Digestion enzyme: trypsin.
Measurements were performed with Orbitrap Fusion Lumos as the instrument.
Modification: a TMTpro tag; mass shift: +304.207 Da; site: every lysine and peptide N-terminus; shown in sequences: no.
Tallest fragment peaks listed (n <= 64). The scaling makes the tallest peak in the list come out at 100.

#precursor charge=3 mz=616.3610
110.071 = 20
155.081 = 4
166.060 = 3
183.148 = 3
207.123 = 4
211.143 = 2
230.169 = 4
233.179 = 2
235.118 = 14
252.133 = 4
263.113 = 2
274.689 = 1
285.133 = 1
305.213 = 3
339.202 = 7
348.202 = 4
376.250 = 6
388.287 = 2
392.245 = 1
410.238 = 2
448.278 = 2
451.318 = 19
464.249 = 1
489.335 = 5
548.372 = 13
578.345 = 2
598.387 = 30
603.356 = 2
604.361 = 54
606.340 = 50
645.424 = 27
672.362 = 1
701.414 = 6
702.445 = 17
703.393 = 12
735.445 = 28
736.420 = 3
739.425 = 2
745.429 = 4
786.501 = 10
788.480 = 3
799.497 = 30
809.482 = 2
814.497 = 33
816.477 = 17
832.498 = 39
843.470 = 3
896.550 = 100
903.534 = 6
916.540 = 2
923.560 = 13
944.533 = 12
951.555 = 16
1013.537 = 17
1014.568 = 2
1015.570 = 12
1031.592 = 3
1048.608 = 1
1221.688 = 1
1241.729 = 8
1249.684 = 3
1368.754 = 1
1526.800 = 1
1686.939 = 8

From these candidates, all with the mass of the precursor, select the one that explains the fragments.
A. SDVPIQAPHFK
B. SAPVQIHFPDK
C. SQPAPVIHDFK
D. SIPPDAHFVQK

Candidate A, SDVPIQAPHFK. Matched ions (b and y): 14 for A, 2 for B, 4 for C and 2 for D.

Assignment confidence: 99%
Peak assignments:
110.071 H immonium
305.213 whole tag
339.202 int PIQ
392.245 b1
410.238 int PIQA
451.318 y1
578.345 a3
598.387 y2
606.340 b3
703.393 b4
735.445 y3
788.480 a5
816.477 b5
832.498 y4
903.534 y5
916.540 a6
944.533 b6
1014.568 y6-NH3
1015.570 b7
1031.592 y6
1221.688 a9
1241.729 y8
1249.684 b9